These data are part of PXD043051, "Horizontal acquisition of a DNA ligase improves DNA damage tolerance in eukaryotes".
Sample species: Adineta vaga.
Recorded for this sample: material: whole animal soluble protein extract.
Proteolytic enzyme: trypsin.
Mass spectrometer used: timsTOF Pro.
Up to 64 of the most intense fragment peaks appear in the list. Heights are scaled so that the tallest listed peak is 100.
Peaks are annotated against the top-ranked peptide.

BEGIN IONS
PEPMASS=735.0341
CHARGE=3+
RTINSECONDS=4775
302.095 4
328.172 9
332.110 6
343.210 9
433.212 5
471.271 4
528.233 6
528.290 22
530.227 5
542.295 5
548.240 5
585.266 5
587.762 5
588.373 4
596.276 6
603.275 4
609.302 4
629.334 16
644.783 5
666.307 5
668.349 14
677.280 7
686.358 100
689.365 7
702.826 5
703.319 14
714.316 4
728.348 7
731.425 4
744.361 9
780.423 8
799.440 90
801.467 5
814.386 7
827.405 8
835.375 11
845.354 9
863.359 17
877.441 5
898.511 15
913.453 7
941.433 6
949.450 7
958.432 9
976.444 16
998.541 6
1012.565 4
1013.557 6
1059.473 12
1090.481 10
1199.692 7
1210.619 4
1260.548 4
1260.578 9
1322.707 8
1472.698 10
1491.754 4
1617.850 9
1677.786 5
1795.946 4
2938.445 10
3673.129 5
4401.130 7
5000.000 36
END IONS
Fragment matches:
343.210,y3
471.271,y4
528.290,y5
629.334,y6
686.358,y7
799.440,y8
898.511,y9
1012.565,y10
433.212,b4
548.240,b5
677.280,b6
863.359,b7
976.444,b8
1090.481,b9
668.349,y7-H2O
1210.619,y12-NH3
1322.707,y13-H2O
328.172,b3-H2O
530.227,b5-H2O
845.354,b7-H2O
958.432,b8-H2O
332.110,int. SDE
Candidates:
1. MTLSDEWLNTNVLGTGQPAR, probability 0.99
Mods: none | Molecular formula: C94H151N27O32S | Error: +3.0 ppm | Bonds covered: 14 of 19 | Protein: Sodefrin repeats A (B3G3Z6) | Position in protein: 1175-1194 | Measured neutral mass: 2202.080 Da | Residues the ladder does not order: M1-S4, P18-R20